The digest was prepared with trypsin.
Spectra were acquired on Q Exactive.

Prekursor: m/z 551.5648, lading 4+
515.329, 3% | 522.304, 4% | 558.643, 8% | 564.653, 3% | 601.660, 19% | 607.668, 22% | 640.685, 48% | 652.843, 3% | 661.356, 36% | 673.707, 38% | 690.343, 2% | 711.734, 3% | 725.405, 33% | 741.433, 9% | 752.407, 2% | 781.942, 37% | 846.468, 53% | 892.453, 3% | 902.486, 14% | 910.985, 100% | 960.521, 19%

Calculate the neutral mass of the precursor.
2202.230 Da, the result of (m/z minus 1.00728) times 4.

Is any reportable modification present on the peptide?
None.

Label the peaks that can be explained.
m/z 910.985: y14^2
m/z 846.468: y13^2
m/z 640.685: y15^3
m/z 673.707: y16^3
m/z 781.942: y12^2
m/z 661.356: y10^2
m/z 725.405: y11^2
m/z 607.668: y14^3
m/z 960.521: y15^2
m/z 902.486: y14-NH3^2
m/z 741.433: y6
m/z 515.329: y4
m/z 564.653: y13^3
m/z 652.843: y10-NH3^2

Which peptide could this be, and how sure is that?
ALVVEELKNYFRPELLNR
Confidence: 99%
Close rivals: n/a

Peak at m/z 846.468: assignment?
m/z 846.468 is due to y13^2, that is, the last 13 residues (ELKNYFRPELLNR), charge 2+.

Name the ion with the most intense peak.
What appears at m/z 910.985 is y14^2, namely the last 14 residues (EELKNYFRPELLNR), charge 2+.

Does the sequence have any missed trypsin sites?
Yes: after K8 (1 in all).